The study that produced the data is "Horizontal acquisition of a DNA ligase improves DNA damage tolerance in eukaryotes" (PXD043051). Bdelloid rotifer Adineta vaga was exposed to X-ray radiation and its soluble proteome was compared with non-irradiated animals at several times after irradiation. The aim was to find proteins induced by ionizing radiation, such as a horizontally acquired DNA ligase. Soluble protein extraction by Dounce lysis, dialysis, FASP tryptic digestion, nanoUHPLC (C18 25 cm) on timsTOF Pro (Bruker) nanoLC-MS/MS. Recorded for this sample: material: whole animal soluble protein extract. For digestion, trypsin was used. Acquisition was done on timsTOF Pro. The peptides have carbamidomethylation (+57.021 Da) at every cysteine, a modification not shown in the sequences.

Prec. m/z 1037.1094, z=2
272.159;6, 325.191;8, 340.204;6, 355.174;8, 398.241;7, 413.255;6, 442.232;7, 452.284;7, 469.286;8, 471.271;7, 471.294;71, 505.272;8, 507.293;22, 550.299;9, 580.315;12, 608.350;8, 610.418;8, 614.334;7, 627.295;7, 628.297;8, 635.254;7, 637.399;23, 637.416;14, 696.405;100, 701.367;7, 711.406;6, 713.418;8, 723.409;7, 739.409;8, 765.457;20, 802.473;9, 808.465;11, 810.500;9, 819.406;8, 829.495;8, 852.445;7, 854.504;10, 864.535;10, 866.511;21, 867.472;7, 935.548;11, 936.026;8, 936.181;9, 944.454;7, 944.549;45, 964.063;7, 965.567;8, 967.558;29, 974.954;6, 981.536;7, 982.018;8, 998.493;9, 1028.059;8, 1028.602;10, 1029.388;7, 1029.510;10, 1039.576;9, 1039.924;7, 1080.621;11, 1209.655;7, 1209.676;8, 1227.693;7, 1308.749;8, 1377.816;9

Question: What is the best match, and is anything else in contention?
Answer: GKPLQLQVEITGLPQPQVK (0.99)

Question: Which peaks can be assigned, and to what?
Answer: y4 (471.294); y6 (696.405); y8 (866.511); y9 (967.558); y10 (1080.621); y11 (1209.676); y12 (1308.749); y17++ (944.549); b6 (637.399); b7 (765.457); b8 (864.535); b13 (1377.816); b18++ (964.063); y17-H2O++ (935.548); y17-NH3++ (936.026); b5-NH3 (507.293); precursor-NH3++ (1028.602); int(ITG) (272.159); int(PLQL) (452.284); int(PQPQV) (550.299)

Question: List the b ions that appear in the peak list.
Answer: b6, b7, b8, b13 and b18.

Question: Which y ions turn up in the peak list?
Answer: y4, y6, y8, y9, y10, y11, y12 and y17.

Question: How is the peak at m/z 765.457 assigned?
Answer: The ion b7 gives the peak at m/z 765.457; it corresponds to the first 7 residues (GKPLQLQ), charge 1+.

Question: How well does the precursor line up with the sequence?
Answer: m/z calculated: 1037.1070. Resulting error: +2.3 ppm.